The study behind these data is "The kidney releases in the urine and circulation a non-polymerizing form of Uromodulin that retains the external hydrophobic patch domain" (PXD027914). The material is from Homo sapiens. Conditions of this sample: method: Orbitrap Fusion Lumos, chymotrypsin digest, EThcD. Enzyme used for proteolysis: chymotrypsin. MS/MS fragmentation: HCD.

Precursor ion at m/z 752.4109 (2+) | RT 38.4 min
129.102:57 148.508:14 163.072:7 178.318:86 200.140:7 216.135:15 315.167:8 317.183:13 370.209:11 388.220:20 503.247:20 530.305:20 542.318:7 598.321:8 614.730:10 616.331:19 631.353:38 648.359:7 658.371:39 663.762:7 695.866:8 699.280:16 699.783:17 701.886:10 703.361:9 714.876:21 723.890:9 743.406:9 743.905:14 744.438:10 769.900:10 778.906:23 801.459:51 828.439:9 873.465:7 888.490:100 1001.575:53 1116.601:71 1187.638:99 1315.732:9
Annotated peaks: [(200.140, "internal-KA"), (216.135, "internal-SK"), (315.167, "internal-KAD"), (317.183, "b3"), (370.209, "b4-H2O"), (388.220, "b4"), (503.247, "b5"), (530.305, "y5"), (598.321, "b6-H2O"), (616.331, "b6"), (631.353, "y6"), (658.371, "y13^2+"), (701.886, "y14^2+"), (703.361, "b7"), (743.406, "p-H2O^2+"), (743.905, "p-H2O^2+ isotope"), (744.438, "y7"), (801.459, "y8"), (873.465, "b9"), (888.490, "y9"), (1001.575, "y10"), (1116.601, "y11"), (1187.638, "y12"), (1315.732, "y13")]
Proposed sequence: TSKADLSGITGARNL 99%
Error: +1.3 ppm | Bonds covered: 10 of 14 | From protein: Alpha-1-antichymotrypsin (SERPINA3, P01011) | Protein's organism: Homo sapiens | Measured neutral mass: 1502.807 Da | Stretches of unproven order: G11-L15